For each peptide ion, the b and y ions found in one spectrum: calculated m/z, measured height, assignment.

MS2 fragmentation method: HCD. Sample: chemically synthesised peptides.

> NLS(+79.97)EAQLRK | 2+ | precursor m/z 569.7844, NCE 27
m/z 147.113 (I=140) [y1]
m/z 228.134 (I=509) [b2]
m/z 303.214 (I=180) [y2]
m/z 308.200 (I=40) [y5^2]
m/z 372.722 (I=60) [y6^2]
m/z 395.133 (I=120) [b3]
m/z 416.298 (I=210) [y3]
m/z 456.221 (I=340) [y7^2]
m/z 496.732 (I=40) [b8^2]
m/z 524.175 (I=30) [b4]
m/z 544.357 (I=350) [y4]
m/z 595.212 (I=30) [b5]
m/z 615.394 (I=579) [y5]
m/z 723.271 (I=30) [b6]
m/z 744.436 (I=999) [y6]
m/z 911.435 (I=669) [y7]
m/z 992.456 (I=70) [b8]

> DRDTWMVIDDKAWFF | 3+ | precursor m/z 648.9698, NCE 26
m/z 166.086 (I=999) [y1]
m/z 313.155 (I=340) [y2]
m/z 403.169 (I=90) [b6^2]
m/z 452.703 (I=220) [b7^2]
m/z 521.256 (I=90) [y8^2]
m/z 674.289 (I=350) [b5]
m/z 698.366 (I=60) [y5]
m/z 723.838 (I=200) [b12^2]
m/z 729.350 (I=180) [y11^2]
m/z 805.330 (I=879) [b6]
m/z 813.393 (I=170) [y6]
m/z 816.877 (I=350) [b13^2]
m/z 890.412 (I=140) [b14^2]
m/z 904.398 (I=869) [b7]
m/z 928.420 (I=500) [y7]
m/z 1017.482 (I=250) [b8]
m/z 1041.504 (I=410) [y8]
m/z 1140.572 (I=110) [y9]

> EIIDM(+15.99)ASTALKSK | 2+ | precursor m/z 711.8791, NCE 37
m/z 147.113 (I=220) [y1]
m/z 234.145 (I=649) [y2]
m/z 243.134 (I=999) [b2]
m/z 362.240 (I=529) [y3]
m/z 471.245 (I=50) [b4]
m/z 475.324 (I=290) [y4]
m/z 476.760 (I=140) [y9^2]
m/z 534.274 (I=140) [y10^2]
m/z 546.361 (I=300) [y5]
m/z 590.816 (I=100) [y11^2]
m/z 647.409 (I=220) [y6]
m/z 734.441 (I=639) [y7]
m/z 805.478 (I=549) [y8]
m/z 952.513 (I=200) [y9]
m/z 1067.540 (I=480) [y10]
m/z 1180.624 (I=200) [y11]

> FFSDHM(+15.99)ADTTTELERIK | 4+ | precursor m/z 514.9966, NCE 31
m/z 147.113 (I=434) [y1]
m/z 260.197 (I=132) [y2]
m/z 295.144 (I=245) [b2]
m/z 329.716 (I=207) [y5^2]
m/z 394.237 (I=57) [y6^2]
m/z 416.298 (I=75) [y3]
m/z 444.761 (I=339) [y7^2]
m/z 520.928 (I=264) [y13^3]
m/z 545.341 (I=528) [y4]
m/z 545.809 (I=207) [y9^2]
m/z 559.270 (I=245) [y14^3]
m/z 588.281 (I=999) [y15^3]
m/z 603.322 (I=75) [y10^2]
m/z 637.304 (I=716) [y16^3]
m/z 638.841 (I=207) [y11^2]
m/z 658.425 (I=773) [y5]
m/z 712.359 (I=207) [y12^2]
m/z 780.888 (I=75) [y13^2]
m/z 787.467 (I=603) [y6]
m/z 888.515 (I=434) [y7]
m/z 989.563 (I=57) [y8]

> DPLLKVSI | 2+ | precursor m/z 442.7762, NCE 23
m/z 132.102 (I=310) [y1]
m/z 213.087 (I=440) [b2]
m/z 219.134 (I=320) [y2]
m/z 318.202 (I=50) [y3]
m/z 326.171 (I=480) [b3]
m/z 336.736 (I=150) [y6^2]
m/z 377.229 (I=90) [b7^2]
m/z 385.263 (I=829) [y7^2]
m/z 439.255 (I=200) [b4]
m/z 446.297 (I=519) [y4]
m/z 559.381 (I=999) [y5]
m/z 567.350 (I=70) [b5]
m/z 666.419 (I=220) [b6]
m/z 672.465 (I=679) [y6]
m/z 753.451 (I=330) [b7]

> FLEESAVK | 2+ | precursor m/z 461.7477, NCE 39
m/z 147.113 (I=999) [y1]
m/z 246.181 (I=689) [y2]
m/z 261.160 (I=250) [b2]
m/z 317.218 (I=280) [y3]
m/z 404.250 (I=569) [y4]
m/z 533.293 (I=360) [y5]
m/z 662.336 (I=829) [y6]
m/z 775.420 (I=310) [y7]

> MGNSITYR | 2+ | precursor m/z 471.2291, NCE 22
m/z 175.119 (I=46) [y1]
m/z 189.069 (I=302) [b2]
m/z 303.112 (I=186) [b3]
m/z 338.182 (I=93) [y2]
m/z 377.198 (I=116) [y6^2]
m/z 390.144 (I=116) [b4]
m/z 439.230 (I=604) [y3]
m/z 503.228 (I=46) [b5]
m/z 552.314 (I=349) [y4]
m/z 639.346 (I=418) [y5]
m/z 753.389 (I=418) [y6]
m/z 810.410 (I=999) [y7]

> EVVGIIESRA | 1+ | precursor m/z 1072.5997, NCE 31
m/z 229.118 (I=140) [b2]
m/z 246.156 (I=90) [y2]
m/z 328.187 (I=50) [b3]
m/z 333.188 (I=999) [y3]
m/z 385.208 (I=519) [b4]
m/z 462.231 (I=60) [y4]
m/z 498.292 (I=509) [b5]
m/z 575.315 (I=70) [y5]
m/z 611.376 (I=140) [b6]
m/z 688.399 (I=60) [y6]
m/z 745.420 (I=130) [y7]
m/z 827.451 (I=130) [b8]
m/z 943.557 (I=420) [y9]
m/z 983.552 (I=490) [b9]

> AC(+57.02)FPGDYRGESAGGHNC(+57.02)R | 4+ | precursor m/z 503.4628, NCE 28
m/z 175.119 (I=10) [y1]
m/z 232.075 (I=160) [b2]
m/z 293.629 (I=20) [y4^2]
m/z 350.651 (I=20) [y6^2]
m/z 379.143 (I=10) [b3]
m/z 429.685 (I=20) [y8^2]
m/z 449.193 (I=30) [y3]
m/z 455.202 (I=130) [y12^3]
m/z 512.552 (I=30) [y14^3]
m/z 544.903 (I=999) [y15^3]
m/z 593.925 (I=320) [y16^3]
m/z 682.300 (I=70) [y12^2]
m/z 700.294 (I=20) [y6]
m/z 739.813 (I=20) [y13^2]
m/z 768.324 (I=140) [y14^2]
m/z 816.850 (I=110) [y15^2]

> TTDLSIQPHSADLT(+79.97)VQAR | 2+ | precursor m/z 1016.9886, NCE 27
m/z 175.119 (I=80) [y1]
m/z 246.156 (I=100) [y2]
m/z 318.130 (I=130) [b3]
m/z 374.215 (I=350) [y3]
m/z 431.214 (I=100) [b4]
m/z 473.283 (I=320) [y4]
m/z 518.246 (I=180) [b5]
m/z 631.330 (I=120) [b6]
m/z 637.798 (I=130) [y11^2]
m/z 758.369 (I=190) [y13^2]
m/z 759.388 (I=340) [b7]
m/z 767.381 (I=120) [y6]
m/z 801.885 (I=100) [y14^2]
m/z 858.427 (I=310) [y15^2]
m/z 894.414 (I=210) [b16^2]
m/z 915.941 (I=110) [y16^2]
m/z 993.500 (I=140) [b9]
m/z 1040.477 (I=150) [y9]
m/z 1080.532 (I=140) [b10]
m/z 1151.569 (I=140) [b11]
m/z 1266.596 (I=230) [b12]
m/z 1274.589 (I=999) [y11]

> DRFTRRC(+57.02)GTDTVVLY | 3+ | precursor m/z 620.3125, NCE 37
m/z 182.081 (I=999) [y1]
m/z 272.135 (I=55) [b2]
m/z 295.165 (I=547) [y2]
m/z 416.730 (I=41) [b6^2]
m/z 525.257 (I=27) [b8^2]
m/z 575.780 (I=123) [b9^2]
m/z 633.294 (I=356) [b10^2]
m/z 670.343 (I=27) [y11^2]
m/z 683.818 (I=205) [b11^2]
m/z 720.867 (I=27) [y12^2]
m/z 733.352 (I=602) [b12^2]
m/z 782.886 (I=328) [b13^2]
m/z 794.401 (I=27) [y13^2]
m/z 839.428 (I=41) [b14^2]

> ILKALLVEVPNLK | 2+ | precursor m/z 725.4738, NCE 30
m/z 147.113 (I=120) [y1]
m/z 227.175 (I=180) [b2]
m/z 260.197 (I=70) [y2]
m/z 355.270 (I=130) [b3]
m/z 374.240 (I=20) [y3]
m/z 426.307 (I=569) [b4]
m/z 471.293 (I=999) [y4]
m/z 539.392 (I=260) [b5]
m/z 570.361 (I=240) [y5]
m/z 612.390 (I=589) [y11^2]
m/z 652.476 (I=200) [b6]
m/z 699.404 (I=340) [y6]
m/z 751.544 (I=120) [b7]
m/z 798.472 (I=539) [y7]
m/z 880.587 (I=60) [b8]
m/z 911.556 (I=579) [y8]
m/z 979.655 (I=100) [b9]
m/z 1024.640 (I=470) [y9]
m/z 1095.677 (I=529) [y10]
m/z 1223.772 (I=160) [y11]